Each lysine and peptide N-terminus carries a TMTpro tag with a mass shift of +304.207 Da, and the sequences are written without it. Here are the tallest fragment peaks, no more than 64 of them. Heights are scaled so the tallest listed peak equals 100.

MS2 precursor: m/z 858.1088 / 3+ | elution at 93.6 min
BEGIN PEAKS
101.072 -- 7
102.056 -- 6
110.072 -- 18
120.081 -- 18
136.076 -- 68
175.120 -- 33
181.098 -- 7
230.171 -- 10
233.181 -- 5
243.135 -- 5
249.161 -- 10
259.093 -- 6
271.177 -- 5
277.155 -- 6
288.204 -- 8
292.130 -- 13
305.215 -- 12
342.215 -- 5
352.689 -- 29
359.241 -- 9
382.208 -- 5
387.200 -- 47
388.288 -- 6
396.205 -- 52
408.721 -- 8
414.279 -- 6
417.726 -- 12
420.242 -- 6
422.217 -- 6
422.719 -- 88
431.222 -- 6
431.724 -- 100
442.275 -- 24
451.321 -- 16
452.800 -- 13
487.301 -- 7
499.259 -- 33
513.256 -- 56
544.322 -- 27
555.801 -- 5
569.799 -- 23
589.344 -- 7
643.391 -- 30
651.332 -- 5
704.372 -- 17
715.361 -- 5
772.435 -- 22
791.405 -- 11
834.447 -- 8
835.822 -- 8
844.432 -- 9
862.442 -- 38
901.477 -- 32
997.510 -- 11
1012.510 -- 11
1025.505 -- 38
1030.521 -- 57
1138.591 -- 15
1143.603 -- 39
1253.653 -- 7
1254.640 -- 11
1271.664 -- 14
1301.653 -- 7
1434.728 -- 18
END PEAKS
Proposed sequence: HFDSAYLYQIEEEVGQAIR
Conf.: 99%
Monoisotopic mass: 2571.2930 Da
Precursor mass error: +4.5 ppm
Share of listed intensity explained: 88%
Cleavages seen: 18 of 18
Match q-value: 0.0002
Protein: 3-alpha-hydroxysteroid dehydrogenase type 1 (Akr1c14, Q91WT7)
Order taken from the database: none
Annotation:
y1	175.12
y2	288.20
y3	359.24
y4	487.30
y5	544.32
y6	643.39
y7	772.44
y8	901.48
y9	1030.52
y10	1143.60
y11	1271.66
y12	1434.73
b1	442.28
b2	589.34
b3	704.37
b3++	352.69
b4	791.41
b4++	396.21
b5	862.44
b5++	431.72
b6	1025.51
b6++	513.26
b7	1138.59
b7++	569.80
b8	1301.65
b8++	651.33
b9++	715.36
y2-NH3	271.18
y3-NH3	342.22
y9-H2O	1012.51
y11-H2O	1253.65
y11-NH3	1254.64
b4-H2O++	387.20
b5-H2O	844.43
b5-H2O++	422.72
a1	414.28
a5	834.45
a6	997.51
internal IE	243.14
internal YL-CO	249.16
internal EE	259.09
internal YL	277.16
internal YQ	292.13
Imm-Q	101.07
Imm-E	102.06
Imm-H	110.07
Imm-F	120.08
Imm-Y	136.08
intact tag	305.22

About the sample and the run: The biological source of the sample is Mus musculus. Experimental condition: run type: fraction series; material: liver; fraction: 40. Enzymatic digestion was performed using trypsin. Precursors were fragmented using HCD; instrument: Orbitrap Exploris 480.